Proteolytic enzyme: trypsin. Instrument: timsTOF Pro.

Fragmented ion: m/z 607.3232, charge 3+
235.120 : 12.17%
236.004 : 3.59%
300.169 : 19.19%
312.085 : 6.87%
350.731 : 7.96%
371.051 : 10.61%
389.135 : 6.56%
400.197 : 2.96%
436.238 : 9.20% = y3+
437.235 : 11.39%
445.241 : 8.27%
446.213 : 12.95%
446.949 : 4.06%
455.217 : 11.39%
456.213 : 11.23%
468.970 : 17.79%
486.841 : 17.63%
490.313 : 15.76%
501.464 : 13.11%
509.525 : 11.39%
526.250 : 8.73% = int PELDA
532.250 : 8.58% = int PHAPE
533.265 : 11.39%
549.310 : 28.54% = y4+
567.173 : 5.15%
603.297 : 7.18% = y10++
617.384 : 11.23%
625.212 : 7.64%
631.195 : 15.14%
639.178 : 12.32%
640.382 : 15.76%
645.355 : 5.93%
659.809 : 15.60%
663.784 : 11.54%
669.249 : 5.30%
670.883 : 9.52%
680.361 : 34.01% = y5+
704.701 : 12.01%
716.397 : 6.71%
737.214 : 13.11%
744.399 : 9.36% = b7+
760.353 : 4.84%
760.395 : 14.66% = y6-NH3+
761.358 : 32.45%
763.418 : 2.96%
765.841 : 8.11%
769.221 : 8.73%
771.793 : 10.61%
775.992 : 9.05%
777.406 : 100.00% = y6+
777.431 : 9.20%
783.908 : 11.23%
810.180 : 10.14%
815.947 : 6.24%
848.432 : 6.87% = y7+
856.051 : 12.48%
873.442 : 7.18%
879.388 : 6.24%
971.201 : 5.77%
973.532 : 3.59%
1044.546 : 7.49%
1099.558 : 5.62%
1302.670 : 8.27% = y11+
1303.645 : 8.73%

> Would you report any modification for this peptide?
No modification to report.

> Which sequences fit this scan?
{"VIPHAPELDAPMIFNR": "99%"}

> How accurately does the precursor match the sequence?
Referenced to the computed m/z of 607.3223, the error is +1.5 ppm.